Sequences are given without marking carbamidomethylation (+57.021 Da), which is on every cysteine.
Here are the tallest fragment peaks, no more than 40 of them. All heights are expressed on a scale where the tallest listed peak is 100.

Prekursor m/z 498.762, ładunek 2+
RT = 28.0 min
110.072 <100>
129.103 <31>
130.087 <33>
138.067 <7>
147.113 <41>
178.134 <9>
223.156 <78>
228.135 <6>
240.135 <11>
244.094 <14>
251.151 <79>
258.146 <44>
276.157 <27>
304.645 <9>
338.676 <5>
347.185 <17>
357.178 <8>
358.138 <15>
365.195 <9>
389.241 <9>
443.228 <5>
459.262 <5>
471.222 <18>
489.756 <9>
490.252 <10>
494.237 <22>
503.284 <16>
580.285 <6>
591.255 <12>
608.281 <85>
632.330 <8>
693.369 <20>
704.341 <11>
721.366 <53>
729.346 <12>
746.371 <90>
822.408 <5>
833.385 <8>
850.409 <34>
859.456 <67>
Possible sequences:
1) HLNENIEK (very strong)
Explained intensity: 95%; Observed mass: 995.509 Da; Residues the ladder does not order: none
Fragment assignments:
110.07 Imm-H
129.10 y1-H2O
130.09 y1-NH3
147.11 y1
223.16 a2
228.14 int(LN)
244.09 int(NE)
251.15 b2
258.15 y2-H2O
276.16 y2
304.65 b5^2+
347.19 b3-H2O
357.18 int(LNE)
358.14 int(NEN)
365.20 b3
389.24 y3
471.22 int(LNEN)
489.76 parent-H2O^2+
490.25 parent-NH3^2+
494.24 b4
503.28 y4
580.29 a5
591.26 b5-NH3
608.28 b5
632.33 y5
693.37 a6
704.34 b6-NH3
721.37 b6
729.35 y6-NH3
746.37 y6
833.39 b7-NH3
850.41 b7
859.46 y7

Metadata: Origin (species): Homo sapiens. For these spectra the fragmentation method was HCD.